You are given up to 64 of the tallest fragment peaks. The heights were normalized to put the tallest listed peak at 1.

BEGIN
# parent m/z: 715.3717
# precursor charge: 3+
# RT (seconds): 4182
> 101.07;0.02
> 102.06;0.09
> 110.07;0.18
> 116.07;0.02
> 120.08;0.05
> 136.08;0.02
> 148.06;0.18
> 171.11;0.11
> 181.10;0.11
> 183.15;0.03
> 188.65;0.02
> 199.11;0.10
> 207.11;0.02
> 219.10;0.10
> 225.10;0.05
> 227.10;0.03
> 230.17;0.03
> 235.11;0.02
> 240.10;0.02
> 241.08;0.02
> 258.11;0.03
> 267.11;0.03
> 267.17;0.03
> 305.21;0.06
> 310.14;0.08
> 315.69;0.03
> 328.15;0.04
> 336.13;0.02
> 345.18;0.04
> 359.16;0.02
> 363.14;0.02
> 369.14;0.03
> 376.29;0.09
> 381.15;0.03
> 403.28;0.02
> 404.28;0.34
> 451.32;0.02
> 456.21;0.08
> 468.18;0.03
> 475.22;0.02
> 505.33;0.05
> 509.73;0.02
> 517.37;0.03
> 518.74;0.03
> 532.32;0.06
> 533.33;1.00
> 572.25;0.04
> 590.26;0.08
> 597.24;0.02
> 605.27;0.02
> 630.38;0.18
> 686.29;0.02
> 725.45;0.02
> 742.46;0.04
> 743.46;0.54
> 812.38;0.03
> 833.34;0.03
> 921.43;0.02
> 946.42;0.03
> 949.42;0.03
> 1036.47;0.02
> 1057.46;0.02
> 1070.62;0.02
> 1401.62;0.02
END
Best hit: [TMTpro]-VEPLPTEQLNEHSFAE 90%
Molecular formula: C89[13C]7H147N21[15N]2O32; Intensity explained: 85%; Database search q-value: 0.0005; Observed mass: 2143.093 Da; Order not fixed by the main ion series: P5-Q8, N10-E11, H12-F14
Annotated peaks: 148.06 y1; 219.10 y2; 590.26 y5; 833.34 y7; 946.42 y8; 1401.62 y12; 404.28 b1; 533.33 b2; 630.38 b3; 743.46 b4; 572.25 y5-H2O; 1057.46 y9-NH3; 725.45 b4-H2O; 376.29 a1; 505.33 a2; 171.11 internal PT-CO; 181.10 internal PT-H2O; 199.11 internal PT; 207.11 internal SF-CO; 225.10 internal HS; 227.10 internal EP; 235.11 internal SF; 240.10 internal EQ-H2O; 258.11 internal EQ; 267.11 internal EH; 310.14 internal PTE-H2O; 328.15 internal PTE; 359.16 internal TEQ; 363.14 internal NEH-H2O; 381.15 internal NEH; 456.21 internal PTEQ; 468.18 internal NEHS; 101.07 Q immonium; 102.06 E immonium; 110.07 H immonium; 120.08 F immonium; 305.21 whole tag

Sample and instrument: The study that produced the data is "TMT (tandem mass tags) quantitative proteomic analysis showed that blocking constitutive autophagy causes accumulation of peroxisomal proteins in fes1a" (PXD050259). Sample source (organism): Arabidopsis thaliana. The sample: material: seedlings; medium: MS solid medium. The sample was digested using trypsin. Precursors were fragmented using HCD; instrument: Q Exactive HF.